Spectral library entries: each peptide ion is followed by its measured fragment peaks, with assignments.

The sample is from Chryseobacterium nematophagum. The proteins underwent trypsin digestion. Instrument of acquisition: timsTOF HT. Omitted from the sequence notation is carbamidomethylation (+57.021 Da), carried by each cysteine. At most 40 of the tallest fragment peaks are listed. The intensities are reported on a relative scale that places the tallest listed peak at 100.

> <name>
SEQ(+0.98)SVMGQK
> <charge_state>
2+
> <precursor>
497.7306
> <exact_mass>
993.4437
            mass    abundance [%]            label
--------------------------------------------------
         217.086                7               b2
         244.130                7
         297.153                9
         332.192               13               y3
         346.122               11               b3
         362.140                7
         374.124                7
         374.201                9
         388.184                6
         402.224                8
         408.195                6
         415.153                7           b4-H2O
         425.230                9
         427.177                6
         447.244                7
         462.878                6
         463.238               34               y4
         468.214                6
         471.227                8
         479.172                7
         489.727                7
         562.303               16               y5
         563.324                8
         580.315                6
         616.297                9
         649.322                8
         649.336               40               y6
         649.352                8
         651.323                6
         652.300                7
         653.328                7
         733.352               18
         733.363               14
         751.366                8
         760.364               23           y7-H2O
         778.350               15
         778.376              100               y7
         863.428                7
         880.401               26
         881.374                7
END
Match confidence: 0.99

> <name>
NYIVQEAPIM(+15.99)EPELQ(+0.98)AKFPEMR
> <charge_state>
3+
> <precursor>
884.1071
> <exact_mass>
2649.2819
            mass    abundance [%]            label
--------------------------------------------------
         250.119                5               a2
         278.106                3
         278.113                5               b2
         278.117                5
         363.202                4               a3
         391.197               37               b3
         490.266               23               b4
         618.316                4
         618.325                6               b5
         618.337                4
         679.326                3               y5
         730.340                4           b6-NH3
         747.366               21               b6
         792.068                6
         792.732                5
         818.405               21               b7
         878.423                4 precursor-NH3 3+
         878.455                4               y7
         917.967                3
        1346.685                7              y11
        1622.763                8              y13
        1735.841                5              y14
        1766.373                3
        1832.894               75              y15
        1903.931               54              y16
        2032.972               39              y17
        2144.014               10          y18-NH3
        2161.017                7
        2161.037               79              y18
        2225.062                5
        2260.101              100              y19
        2373.183               27              y20
        2373.192               11
        2536.247                4              y21
        2632.243                3
        2632.280                8
        2633.325                4
        2647.297                4
        2649.393                4
        2654.307               12
END
Match confidence: 0.95

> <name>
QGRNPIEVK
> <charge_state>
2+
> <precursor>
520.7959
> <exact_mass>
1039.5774
            mass    abundance [%]            label
--------------------------------------------------
         246.180                4               y2
         342.190                4               b3
         357.215                5           y3-H2O
         375.224                4               y3
         428.235                5               a4
         439.205                9           b4-NH3
         456.233               19               b4
         511.789               11 precursor-H2O 2+
         536.258                4           b5-NH3
         585.346                3
         585.367                5               y5
         588.263                3
         621.351               14
         624.383                3
         638.364                6
         638.373               21               a6
         649.343                5           b6-NH3
         652.343                4
         665.390                3
         666.370               22               b6
         750.385                3
         750.400                3
         765.423                6
         767.420               16               a7
         777.398                4           b7-H2O
         777.413                3
         778.364                3
         778.385               15           b7-NH3
         795.378                4
         795.411              100               b7
         795.445                3
         866.466                3
         866.478                7
         866.491                6               a8
         894.454                3
         894.484               17               b8
         911.514                3
        1005.549                4
        1022.573               26
        1040.589               91        precursor
END
Match confidence: 0.99

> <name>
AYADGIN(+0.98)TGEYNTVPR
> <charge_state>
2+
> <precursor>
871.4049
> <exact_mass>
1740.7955
            mass    abundance [%]            label
--------------------------------------------------
         357.175               16    internal ADGI
         400.221               12
         421.171               13               b4
         428.216               18
         473.276               18
         474.253               27
         545.293               39
         563.281               54               a6
         586.335               21               y5
         591.277               54               b6
         705.317               26
         706.301               19               b7
         745.847               16       y14-NH3 2+
         748.324               15
         749.393               29               y6
         754.353               24           y14 2+
         779.385               24
         807.352               37               b8
         832.416               14
         843.385               12
         862.428               13
         862.927               27
         873.420               46
         878.446               16               y7
         907.458               20
         935.461               37               y8
        1036.506               33               y9
        1037.478               25
        1151.529              100              y10
        1257.659               25
        1314.582               13
        1321.643               13              y12
        1384.622               24
        1507.688               18              y14
        1514.661               22
        1681.766               26
        1706.759               13
        1723.794               66
        1741.870               46
        1744.813               80
END
Match confidence: 0.98